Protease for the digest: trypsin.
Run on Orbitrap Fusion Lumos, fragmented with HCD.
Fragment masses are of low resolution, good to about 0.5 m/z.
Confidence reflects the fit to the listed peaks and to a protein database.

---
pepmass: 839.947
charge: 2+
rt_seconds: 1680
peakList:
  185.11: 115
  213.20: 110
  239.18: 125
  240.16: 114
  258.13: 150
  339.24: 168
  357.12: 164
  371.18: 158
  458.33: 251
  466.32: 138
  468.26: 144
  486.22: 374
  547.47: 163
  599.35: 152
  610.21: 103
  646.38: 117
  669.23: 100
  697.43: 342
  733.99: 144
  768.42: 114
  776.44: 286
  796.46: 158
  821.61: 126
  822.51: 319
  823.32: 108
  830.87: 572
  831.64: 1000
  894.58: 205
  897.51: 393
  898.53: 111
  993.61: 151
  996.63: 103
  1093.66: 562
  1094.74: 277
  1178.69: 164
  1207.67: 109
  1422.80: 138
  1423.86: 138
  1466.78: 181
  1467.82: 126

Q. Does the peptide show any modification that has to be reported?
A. None.

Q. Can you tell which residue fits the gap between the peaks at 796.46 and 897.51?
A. Here the gap is 101.05, a match for threonine (T) with its residue mass of 101.05.

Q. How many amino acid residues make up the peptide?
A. 16 residues in total.

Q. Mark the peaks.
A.
- a2, 185.11
- b2, 213.20
- b4-H2O, 339.24
- b4, 357.12
- y10^2, 547.47
- y6, 697.43
- y14^2, 733.99
- y7, 796.46
- parent-H2O^2, 830.87
- y8, 897.51
- y8 13C, 898.53
- y9, 996.63
- y10, 1093.66
- y10 13C, 1094.74
- y11, 1207.67
- y14, 1466.78
- y14 13C, 1467.82

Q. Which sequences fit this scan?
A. VISGDNPVTVSQVAHR
Estimated confidence: near certain

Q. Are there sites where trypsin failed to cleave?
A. Count: 0.